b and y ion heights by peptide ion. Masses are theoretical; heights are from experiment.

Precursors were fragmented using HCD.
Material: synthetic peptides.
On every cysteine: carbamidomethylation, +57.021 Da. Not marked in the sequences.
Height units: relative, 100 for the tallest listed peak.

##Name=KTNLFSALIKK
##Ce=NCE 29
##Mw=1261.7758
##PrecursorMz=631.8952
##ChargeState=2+
m/z I(rel) ion
147.113 100 y1+
230.150 10 b2+
275.208 46 y2+
388.292 13 y3+
457.277 9 b4+
501.376 7 y4+
517.324 7 y9++
567.848 41 y10++
572.413 7 y5+
604.345 13 b5+
659.445 17 y6+
762.414 14 b7+
806.513 42 y7+
875.499 41 b8+
919.598 16 y8+
988.583 60 b9+
1033.641 43 y9+
1116.678 68 b10+
1134.688 78 y10+

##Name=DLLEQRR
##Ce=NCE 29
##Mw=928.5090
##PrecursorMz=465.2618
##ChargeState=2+
m/z I(rel) ion
175.119 16 y1+
229.118 19 b2+
294.664 3 y4++
342.202 4 b3+
351.206 10 y5++
407.748 100 y6++
459.279 3 y3+
588.321 3 y4+
701.405 3 y5+
755.405 7 b6+

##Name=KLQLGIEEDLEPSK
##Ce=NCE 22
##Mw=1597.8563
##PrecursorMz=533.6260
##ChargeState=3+
m/z I(rel) ion
147.113 5 y1+
234.145 4 y2+
242.186 4 b2+
270.679 8 b5++
287.166 5 y5++
327.221 8 b6++
331.198 97 y3+
344.679 7 y6++
370.245 18 b3+
391.742 13 b7++
409.201 11 y7++
456.263 8 b8++
460.240 47 y4+
473.722 17 y8++
483.329 23 b4+
513.777 16 b9++
530.264 5 y9++
540.350 86 b5+
558.775 2 y10++
570.319 5 b10++
573.324 38 y5+
615.317 8 y11++
634.840 8 b11++
653.434 100 b6+
679.346 2 y12++
688.351 70 y6+
782.477 47 b7+
817.394 75 y7+
946.436 35 y8+
1026.547 23 b9+
1059.520 1 y9+
1116.542 1 y10+
1139.631 4 b10+
1268.673 1 b11+

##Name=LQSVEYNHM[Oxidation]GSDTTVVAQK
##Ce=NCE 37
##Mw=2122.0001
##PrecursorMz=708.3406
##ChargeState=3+
m/z I(rel) ion
147.113 58 y1+
242.150 98 b2+
275.171 34 y2+
329.182 30 b3+
346.208 100 y3+
428.250 9 b4+
445.277 65 y4+
544.345 13 y5+
645.311 14 y12++
645.393 10 y6+
746.441 13 y7+
783.865 5 y14++
861.468 11 y8+
941.436 11 y17++
948.500 10 y9+
1005.521 43 y10+
1289.615 7 y12+

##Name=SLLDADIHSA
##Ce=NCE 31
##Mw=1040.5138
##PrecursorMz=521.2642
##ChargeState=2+
m/z I(rel) ion
177.087 5 y2+
201.123 100 b2+
314.146 63 y3+
314.207 6 b3+
421.206 5 y8++
427.230 24 y4+
429.234 3 b4+
500.271 3 b5+
542.257 11 y5+
613.294 37 y6+
728.321 78 y7+
841.405 79 y8+

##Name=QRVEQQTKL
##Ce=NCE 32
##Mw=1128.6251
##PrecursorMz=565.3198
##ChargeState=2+
m/z I(rel) ion
132.102 3 y1+
260.197 45 y2+
285.167 10 b2+
321.172 9 b5++
361.245 16 y3+
384.235 5 b3+
385.201 12 b6++
435.725 8 b7++
489.303 3 y4+
499.773 15 b8++
501.291 2 y8++
513.278 37 b4+
617.362 4 y5+
641.337 55 b5+
746.404 2 y6+
769.395 89 b6+
845.473 4 y7+
870.443 100 b7+
998.538 7 b8+

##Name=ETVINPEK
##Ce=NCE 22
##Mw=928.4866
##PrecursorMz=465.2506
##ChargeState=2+
m/z I(rel) ion
147.113 5 y1+
231.098 9 b2+
276.155 2 y2+
300.671 6 y5++
330.166 3 b3+
350.205 19 y6++
373.208 55 y3+
400.729 2 y7++
443.250 1 b4+
487.251 100 y4+
557.293 1 b5+
600.335 55 y5+
654.346 1 b6+
699.404 27 y6+
800.451 2 y7+

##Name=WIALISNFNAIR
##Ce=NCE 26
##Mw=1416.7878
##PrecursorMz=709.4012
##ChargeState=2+
m/z I(rel) ion
175.119 16 y1+
288.203 7 y2+
300.171 52 b2+
359.240 7 y3+
371.208 66 b3+
484.292 41 b4+
559.819 9 y10++
597.376 8 b5+
620.352 8 y5+
734.394 37 y6+
821.426 100 y7+
934.510 60 y8+
1047.595 39 y9+
1118.632 89 y10+